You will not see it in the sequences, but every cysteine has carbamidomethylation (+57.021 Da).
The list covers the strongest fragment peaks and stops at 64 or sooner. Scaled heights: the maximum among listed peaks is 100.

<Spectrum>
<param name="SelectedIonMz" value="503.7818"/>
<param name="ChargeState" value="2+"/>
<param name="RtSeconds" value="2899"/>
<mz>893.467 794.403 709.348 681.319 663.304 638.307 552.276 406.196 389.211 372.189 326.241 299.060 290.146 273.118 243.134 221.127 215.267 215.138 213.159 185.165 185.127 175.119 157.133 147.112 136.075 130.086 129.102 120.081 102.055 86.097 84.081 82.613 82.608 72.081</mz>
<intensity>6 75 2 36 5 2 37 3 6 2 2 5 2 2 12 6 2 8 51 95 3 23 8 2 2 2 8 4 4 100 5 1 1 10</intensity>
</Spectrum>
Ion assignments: Imm-V 72.081, Imm-L/I 86.097, Imm-E 102.055, Imm-Y 136.075, y1 175.119, a2 185.165, b2 213.159, int. IE-CO 215.138, int. IE 243.134, y2-NH3 273.118, y2 290.146, b3 326.241, y3-NH3 372.189, y3 389.211, int. IEY 406.196, y4 552.276, y5-H2O 663.304, y5 681.319, y6 794.403, y7 893.467
Candidate peptides:
- IVIEYVDR 0.99
PTMs: none
Elemental formula: C46H75N11O14
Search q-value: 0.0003
Protein match: Complement factor I (CFI, P05156)
Protein positions: 407-414
Order taken from the database: none

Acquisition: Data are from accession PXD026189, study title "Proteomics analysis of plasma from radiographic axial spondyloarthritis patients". The sample originates from Homo sapiens. The sample: material: depleted plasma; treatment: adalimumab; clinical group: axial spondyloarthritis, non-responder. Proteolysis: trypsin. Mass spectrometer: Q Exactive HF.